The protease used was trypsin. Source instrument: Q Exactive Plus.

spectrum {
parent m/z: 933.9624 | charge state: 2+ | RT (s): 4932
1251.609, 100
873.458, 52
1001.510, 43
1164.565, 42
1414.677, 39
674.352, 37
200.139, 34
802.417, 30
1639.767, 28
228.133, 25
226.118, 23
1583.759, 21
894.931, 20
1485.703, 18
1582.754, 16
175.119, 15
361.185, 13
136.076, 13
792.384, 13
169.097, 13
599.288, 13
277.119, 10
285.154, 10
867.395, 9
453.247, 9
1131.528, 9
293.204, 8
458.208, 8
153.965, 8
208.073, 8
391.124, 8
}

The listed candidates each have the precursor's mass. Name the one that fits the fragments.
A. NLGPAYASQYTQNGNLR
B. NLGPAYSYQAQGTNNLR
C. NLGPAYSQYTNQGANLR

Select B (NLGPAYSYQAQGTNNLR).

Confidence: secure, 99%
Explained peaks: 175.119 y(1) | 674.352 y(6) | 802.417 y(7) | 873.458 y(8) | 1001.510 y(9) | 1164.565 y(10) | 1251.609 y(11) | 1414.677 y(12) | 1485.703 y(13) | 1582.754 y(14) | 1639.767 y(15) | 228.133 b(2) | 285.154 b(3) | 453.247 b(5) | 599.288 b(6)-NH3 | 200.139 a(2) | 169.097 int PA | 226.118 int GPA | 136.076 imm(Y) | 1583.759 y(14)+i